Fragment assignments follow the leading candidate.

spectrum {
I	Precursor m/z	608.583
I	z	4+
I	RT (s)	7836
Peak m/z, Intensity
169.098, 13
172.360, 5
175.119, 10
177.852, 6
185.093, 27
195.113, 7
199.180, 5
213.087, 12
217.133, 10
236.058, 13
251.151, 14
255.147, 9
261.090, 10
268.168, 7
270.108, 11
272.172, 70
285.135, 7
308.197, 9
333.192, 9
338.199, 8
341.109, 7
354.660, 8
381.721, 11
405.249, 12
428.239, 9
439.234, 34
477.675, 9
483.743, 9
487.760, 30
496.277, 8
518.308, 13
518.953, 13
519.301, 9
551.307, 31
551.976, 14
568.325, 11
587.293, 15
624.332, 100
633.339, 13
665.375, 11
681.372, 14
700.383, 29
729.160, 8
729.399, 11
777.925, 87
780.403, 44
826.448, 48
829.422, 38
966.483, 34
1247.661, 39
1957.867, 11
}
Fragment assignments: y1 at 175.119 | y2 at 272.172 | y4 at 587.293 | y5 at 700.383 | y6 at 829.422 | y7 at 966.483 | y7++ at 483.743 | y10 at 1247.661 | y10++ at 624.332 | y12++ at 729.399 | y13++ at 777.925 | y13+++ at 518.953 | y14++ at 826.448 | y14+++ at 551.307 | b2 at 213.087 | b3 at 270.108 | b5 at 496.277 | b6 at 633.339 | b7 at 780.403 | b8++ at 439.234 | b9++ at 487.760 | y2-NH3 at 255.147 | a2 at 185.093 | PA internal at 169.098 | PP internal at 195.113 | LH internal at 251.151 | PGL internal at 268.168 | HF internal at 285.135 | PPL internal at 308.197 | PPPL internal at 405.249 | PGLLH internal at 518.308 | PGLLHF internal at 665.375
Candidate sequences:
  DPGLLHFPPPLPALHELWEPR (99%)
Formula: C117H171N29O28
Theoretical neutral mass: 2430.2848 Da
Share of listed intensity explained: 82%
Cleavages seen: 14 of 20
Protein match: Delta(14)-sterol reductase LBR (Lbr, Q3U9G9)
Position in protein: 248-268
Species: Mus musculus
Measured neutral mass: 2430.303 Da

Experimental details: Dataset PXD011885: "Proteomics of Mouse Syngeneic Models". The sample was prepared from Mus musculus. Proteolysis: trypsin. Tandem mass spectra were obtained on Q Exactive by means of HCD fragmentation.